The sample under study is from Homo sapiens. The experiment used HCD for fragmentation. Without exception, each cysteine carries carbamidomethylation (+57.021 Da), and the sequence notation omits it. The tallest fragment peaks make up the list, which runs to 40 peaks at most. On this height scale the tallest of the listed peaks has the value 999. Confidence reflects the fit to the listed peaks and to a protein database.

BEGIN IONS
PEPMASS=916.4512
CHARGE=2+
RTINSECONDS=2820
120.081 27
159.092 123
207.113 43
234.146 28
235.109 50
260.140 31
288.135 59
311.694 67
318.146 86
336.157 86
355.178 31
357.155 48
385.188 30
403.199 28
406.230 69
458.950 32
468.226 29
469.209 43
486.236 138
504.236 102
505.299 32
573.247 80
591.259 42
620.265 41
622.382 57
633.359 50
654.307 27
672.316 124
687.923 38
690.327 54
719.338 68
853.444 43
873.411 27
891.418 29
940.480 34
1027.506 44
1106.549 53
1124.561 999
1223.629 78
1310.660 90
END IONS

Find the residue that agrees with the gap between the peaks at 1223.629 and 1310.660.
The spacing of 87.031 matches serine (S), whose residue mass is 87.032.

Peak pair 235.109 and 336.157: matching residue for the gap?
With a residue mass of 101.048, threonine (T) matches the gap of 101.048.

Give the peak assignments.
234.15: y2; 406.23: y4; 505.30: y5; 633.36: y7; 853.44: y9; 940.48: y10; 1027.51: y11; 1124.56: y12; 1223.63: y13; 1310.66: y14; 235.11: b2; 336.16: b3; 1106.55: y12-H2O; 318.15: b3-H2O; 591.26: b5-H2O; 690.33: b6-H2O; 207.11: a2; 260.14: TW-CO internal; 288.14: TW internal; 120.08: F immonium; 159.09: W immonium

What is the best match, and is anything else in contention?
SFTWSVPSSGYGAVTASK
Match probability: 0.99

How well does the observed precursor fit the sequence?
The calculated m/z equals 916.4467; accordingly, the error equals +4.9 ppm.

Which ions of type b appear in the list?
b2 and b3.

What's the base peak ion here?
Assignment for m/z 1124.561: y12, i.e. the last 12 residues (PSSGYGAVTASK), charge 1+.